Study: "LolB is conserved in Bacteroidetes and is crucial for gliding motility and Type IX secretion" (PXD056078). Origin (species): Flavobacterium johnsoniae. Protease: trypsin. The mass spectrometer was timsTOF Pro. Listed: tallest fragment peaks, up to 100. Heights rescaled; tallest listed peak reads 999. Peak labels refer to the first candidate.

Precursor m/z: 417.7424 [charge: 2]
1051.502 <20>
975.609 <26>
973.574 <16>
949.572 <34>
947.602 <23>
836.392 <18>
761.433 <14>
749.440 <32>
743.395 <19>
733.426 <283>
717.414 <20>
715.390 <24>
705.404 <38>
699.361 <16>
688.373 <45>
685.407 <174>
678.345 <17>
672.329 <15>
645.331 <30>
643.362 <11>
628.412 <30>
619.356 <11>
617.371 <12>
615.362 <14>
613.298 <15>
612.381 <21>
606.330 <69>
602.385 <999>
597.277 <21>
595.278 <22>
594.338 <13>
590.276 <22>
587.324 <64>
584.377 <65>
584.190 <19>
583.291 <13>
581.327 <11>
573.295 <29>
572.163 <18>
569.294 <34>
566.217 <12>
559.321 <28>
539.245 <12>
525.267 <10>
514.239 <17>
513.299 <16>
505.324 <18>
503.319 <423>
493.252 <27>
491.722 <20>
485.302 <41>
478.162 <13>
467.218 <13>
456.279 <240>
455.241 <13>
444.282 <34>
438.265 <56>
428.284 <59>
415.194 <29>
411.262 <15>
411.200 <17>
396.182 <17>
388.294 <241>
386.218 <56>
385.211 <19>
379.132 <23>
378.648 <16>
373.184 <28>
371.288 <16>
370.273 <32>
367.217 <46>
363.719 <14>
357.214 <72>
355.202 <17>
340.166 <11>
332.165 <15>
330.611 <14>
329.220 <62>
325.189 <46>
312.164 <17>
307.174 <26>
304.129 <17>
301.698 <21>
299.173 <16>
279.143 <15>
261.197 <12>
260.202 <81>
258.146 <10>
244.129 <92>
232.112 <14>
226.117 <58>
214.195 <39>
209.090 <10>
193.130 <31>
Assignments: 260.202 is y2 +LK, 388.294 is y3 +K, 503.319 is y4 +D, 602.385 is y5 +V, 301.698 is y5^2, 733.426 is y6 +M, 367.217 is y6^2, 332.165 is b3 +TMV, 688.373 is b6 +DKL, 485.302 is y4-H2O, 584.377 is y5-H2O, 279.143 is b5-H2O^2, 244.129 is int. DK, 357.214 is int. DKL
Likeliest peptide: TMVDKLK
Certainty: firm, 99%
Modified residues: none
Formula: C36H67N9O11S
Precursor mass error: +2.6 ppm
Matched intensity: 52%
Bond coverage: 6 of 6
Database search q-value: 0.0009
Measured neutral mass: 833.470 Da